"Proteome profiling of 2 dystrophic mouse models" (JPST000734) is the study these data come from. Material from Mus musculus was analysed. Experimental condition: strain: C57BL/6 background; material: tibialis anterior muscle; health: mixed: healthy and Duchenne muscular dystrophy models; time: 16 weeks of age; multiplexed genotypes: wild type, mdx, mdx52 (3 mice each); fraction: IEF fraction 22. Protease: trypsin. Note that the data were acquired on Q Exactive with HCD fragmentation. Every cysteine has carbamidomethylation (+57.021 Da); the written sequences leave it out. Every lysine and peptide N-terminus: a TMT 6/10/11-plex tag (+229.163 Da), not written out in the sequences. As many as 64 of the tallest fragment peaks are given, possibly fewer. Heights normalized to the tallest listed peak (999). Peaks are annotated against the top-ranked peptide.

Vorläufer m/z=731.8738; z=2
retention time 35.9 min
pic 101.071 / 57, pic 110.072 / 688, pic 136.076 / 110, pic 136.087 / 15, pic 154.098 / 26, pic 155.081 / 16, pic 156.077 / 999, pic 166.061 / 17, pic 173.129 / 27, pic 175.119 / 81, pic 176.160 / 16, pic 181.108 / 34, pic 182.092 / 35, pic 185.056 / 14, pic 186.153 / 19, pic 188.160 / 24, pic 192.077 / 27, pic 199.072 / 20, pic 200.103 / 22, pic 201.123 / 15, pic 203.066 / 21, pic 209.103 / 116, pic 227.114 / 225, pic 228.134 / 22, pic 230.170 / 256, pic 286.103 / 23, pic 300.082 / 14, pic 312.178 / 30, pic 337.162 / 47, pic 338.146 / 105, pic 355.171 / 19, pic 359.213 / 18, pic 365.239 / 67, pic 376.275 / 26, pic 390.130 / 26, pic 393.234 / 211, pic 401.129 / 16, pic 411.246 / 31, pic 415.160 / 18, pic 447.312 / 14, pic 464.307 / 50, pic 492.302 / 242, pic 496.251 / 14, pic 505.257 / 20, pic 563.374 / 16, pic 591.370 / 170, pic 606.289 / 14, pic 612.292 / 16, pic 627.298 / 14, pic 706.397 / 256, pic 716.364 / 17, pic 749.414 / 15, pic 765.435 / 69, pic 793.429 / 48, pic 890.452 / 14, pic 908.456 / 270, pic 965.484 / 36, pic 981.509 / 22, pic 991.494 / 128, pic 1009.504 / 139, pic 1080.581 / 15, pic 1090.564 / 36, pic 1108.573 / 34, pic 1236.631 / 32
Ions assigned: 156.077 (y(1)) | 227.114 (y(2)) | 355.171 (y(3)) | 393.234 (b(1)) | 492.302 (b(2)) | 591.370 (b(3)) | 706.397 (b(4)) | 793.429 (b(5)) | 908.456 (b(6)) | 1009.504 (b(7)) | 1108.573 (b(8)) | 1236.631 (b(9)) | 209.103 (y(2)-18) | 337.162 (y(3)-18) | 338.146 (y(3)-17) | 890.452 (b(6)-18) | 991.494 (b(7)-18) | 1090.564 (b(8)-18) | 365.239 (a(1)) | 464.307 (a(2)) | 563.374 (a(3)) | 765.435 (a(5)) | 981.509 (a(7)) | 1080.581 (a(8)) | 173.129 (TV-28 internal) | 185.056 (DS-18 internal) | 200.103 (QA internal) | 201.123 (TV internal) | 203.066 (DS internal) | 228.134 (VQ internal) | 101.071 (Imm-Q) | 110.072 (Imm-H) | 136.076 (Imm-Y) | 230.170 (tag ion)
Best hit: YVVDSDTVQAH
How sure: confident
Alternative assignments: none found
Modifications: only the fixed ones
Elemental formula: C61[13C]4H100N15[15N]O22
Monoisotopic mass: 1461.7303 Da
Matched intensity: 87%
Bonds covered: 10 of 10
Peptide ends: one end was not made by the enzyme